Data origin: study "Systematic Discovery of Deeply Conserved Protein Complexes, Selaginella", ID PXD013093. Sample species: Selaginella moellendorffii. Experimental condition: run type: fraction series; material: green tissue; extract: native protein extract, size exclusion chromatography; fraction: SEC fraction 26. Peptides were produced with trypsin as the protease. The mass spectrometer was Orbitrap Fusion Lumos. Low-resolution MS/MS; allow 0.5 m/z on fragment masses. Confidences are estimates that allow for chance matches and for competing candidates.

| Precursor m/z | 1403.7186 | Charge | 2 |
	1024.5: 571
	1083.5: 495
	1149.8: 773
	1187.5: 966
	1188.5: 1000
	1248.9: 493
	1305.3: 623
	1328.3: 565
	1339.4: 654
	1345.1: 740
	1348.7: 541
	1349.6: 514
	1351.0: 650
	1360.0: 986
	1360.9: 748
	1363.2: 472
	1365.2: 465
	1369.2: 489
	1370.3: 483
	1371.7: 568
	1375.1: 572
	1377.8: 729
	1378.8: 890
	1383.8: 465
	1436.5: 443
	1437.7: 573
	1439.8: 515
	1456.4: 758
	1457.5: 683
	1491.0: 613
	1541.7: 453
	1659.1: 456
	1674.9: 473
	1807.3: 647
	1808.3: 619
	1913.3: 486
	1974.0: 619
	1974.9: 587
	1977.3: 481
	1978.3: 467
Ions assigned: {"1149.8": "y(11)+", "1248.9": "y(12)+", "1377.8": "y(13)+", "1491.0": "y(14)+", "1807.3": "y(17)+", "1977.3": "y(19)+", "1913.3": "b(20)+", "1808.3": "y(17)+ isotope", "1978.3": "y(19)+ isotope"}
Rank 1: IIMSAGVSAGIDSNLEVAALLADETM[Oxidation]AK
Confidence in the match: 0.90
Modified residues: oxidation on M26
Monoisotopic mass: 2805.4140 Da
Order not shown by the fragments: I1-A9, G10-I11, D12-N14, A18-L20, L21-K28